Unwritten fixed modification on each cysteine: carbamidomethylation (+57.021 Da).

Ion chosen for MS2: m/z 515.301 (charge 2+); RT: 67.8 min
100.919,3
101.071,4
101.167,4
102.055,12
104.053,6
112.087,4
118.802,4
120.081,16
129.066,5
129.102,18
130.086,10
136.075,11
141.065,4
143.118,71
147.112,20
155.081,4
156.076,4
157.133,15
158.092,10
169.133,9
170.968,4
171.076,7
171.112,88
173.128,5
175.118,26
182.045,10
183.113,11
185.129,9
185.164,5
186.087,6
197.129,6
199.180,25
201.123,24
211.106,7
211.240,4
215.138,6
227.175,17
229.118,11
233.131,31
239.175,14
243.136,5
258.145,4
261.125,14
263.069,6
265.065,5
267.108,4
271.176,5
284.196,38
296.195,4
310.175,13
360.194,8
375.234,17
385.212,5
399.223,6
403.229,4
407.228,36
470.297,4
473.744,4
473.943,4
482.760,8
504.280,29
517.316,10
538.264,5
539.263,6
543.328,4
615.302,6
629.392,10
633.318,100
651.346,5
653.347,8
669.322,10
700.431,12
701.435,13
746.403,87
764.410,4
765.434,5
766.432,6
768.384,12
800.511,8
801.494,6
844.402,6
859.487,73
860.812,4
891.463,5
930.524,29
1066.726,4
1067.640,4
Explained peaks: 175.118 y1, 375.234 y3, 504.280 y4, 633.318 y5, 746.403 y6, 859.487 y7, 930.524 y8, 171.112 b2, 284.196 b3, 158.092 y1-NH3, 271.176 y2-NH3, 143.118 a2, 157.133 internal AL-CO, 173.128 internal SL-CO, 183.113 internal SL-H2O, 185.129 internal AL, 199.180 internal LL-CO, 201.123 internal SL, 215.138 internal LE-CO, 227.175 internal LL, 243.136 internal LE, 102.055 immonium E, 112.087 immonium R-NH3
Interpretation: VALLEESLR [0.99]
Modifications: none
Share of listed intensity explained: 58%
Bonds covered: 7 of 8

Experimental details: The sample analysed here came from Marchantia polymorpha. Protease used: trypsin. How were the spectra acquired? On Q Exactive Plus, using HCD.